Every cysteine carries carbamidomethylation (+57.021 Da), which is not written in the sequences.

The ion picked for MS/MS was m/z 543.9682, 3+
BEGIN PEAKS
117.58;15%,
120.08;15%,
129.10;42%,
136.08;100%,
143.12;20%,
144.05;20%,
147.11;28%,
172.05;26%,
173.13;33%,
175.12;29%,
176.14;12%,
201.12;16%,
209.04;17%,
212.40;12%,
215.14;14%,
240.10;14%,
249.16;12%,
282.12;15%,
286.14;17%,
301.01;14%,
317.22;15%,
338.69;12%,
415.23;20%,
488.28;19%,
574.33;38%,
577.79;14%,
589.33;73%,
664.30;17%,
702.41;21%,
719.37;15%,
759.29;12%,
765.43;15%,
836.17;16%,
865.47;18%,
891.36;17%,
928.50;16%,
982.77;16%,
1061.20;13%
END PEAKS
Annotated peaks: y1-H2O (129.10), immonium Y (136.08), y1 (147.11), y3 (317.22), b6-H2O^2 (338.69), y5 (488.28), y6 (589.33), y7 (702.41), b7 (765.43), y8 (865.47), b8 (928.50)
Candidate sequences:
1) KHEVTVAYITGNGLK [probable, 90%]
PTMs: none
Calculated monoisotopic mass: 1628.8886 Da
Precursor mass error: -3.6 ppm
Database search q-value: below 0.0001
Protein: Threonine synthase (thrC, A0A0K2GD70)
Location: 366-380
Taxon: Nitrospira moscoviensis

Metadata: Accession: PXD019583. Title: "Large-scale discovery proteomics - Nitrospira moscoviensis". Species of origin: Nitrospira moscoviensis. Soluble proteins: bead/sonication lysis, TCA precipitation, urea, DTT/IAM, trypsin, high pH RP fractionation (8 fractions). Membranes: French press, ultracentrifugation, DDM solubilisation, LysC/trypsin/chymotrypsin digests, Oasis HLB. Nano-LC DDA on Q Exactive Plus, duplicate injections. Experimental condition: run type: fraction series; strain: M-1; genome: NZ_CP011801.1; material: cells; medium: NOB mineral salts medium with nitrite; setting: membrane bioreactor, steady state; extract: soluble protein fraction, high pH reversed-phase fractionated; fraction: high pH fraction 8. The proteins underwent trypsin digestion.